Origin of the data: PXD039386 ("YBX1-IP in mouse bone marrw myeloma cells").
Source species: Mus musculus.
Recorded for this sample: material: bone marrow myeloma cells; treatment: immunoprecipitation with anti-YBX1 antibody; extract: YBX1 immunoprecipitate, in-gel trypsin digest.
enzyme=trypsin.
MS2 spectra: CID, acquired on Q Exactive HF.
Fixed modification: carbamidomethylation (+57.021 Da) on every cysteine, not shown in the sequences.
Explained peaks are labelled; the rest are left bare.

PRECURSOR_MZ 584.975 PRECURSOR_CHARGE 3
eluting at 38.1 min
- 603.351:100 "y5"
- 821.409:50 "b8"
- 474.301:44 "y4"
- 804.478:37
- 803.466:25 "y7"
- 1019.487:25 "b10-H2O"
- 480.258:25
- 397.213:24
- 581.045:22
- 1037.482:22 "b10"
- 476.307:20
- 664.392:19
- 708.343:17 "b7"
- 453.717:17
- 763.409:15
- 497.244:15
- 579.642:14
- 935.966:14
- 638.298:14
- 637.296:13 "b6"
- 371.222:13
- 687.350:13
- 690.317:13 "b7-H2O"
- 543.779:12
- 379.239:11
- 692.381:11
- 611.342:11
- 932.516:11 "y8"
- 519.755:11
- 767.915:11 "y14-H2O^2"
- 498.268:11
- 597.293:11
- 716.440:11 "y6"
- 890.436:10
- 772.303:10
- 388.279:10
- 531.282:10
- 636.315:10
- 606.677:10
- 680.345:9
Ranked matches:
1. AEAVHEALESLESVLR (probable)
Chemical formula: C75H125N21O27
Theoretical neutral mass: 1751.9054 Da
Share of listed intensity explained: 46%
Bond coverage: 7 of 15
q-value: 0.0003
From protein: Utrophin (Utrn, E9Q6R7)
Protein positions: 1266-1281
Protein's organism: Mus musculus
Measured neutral mass: 1751.903 Da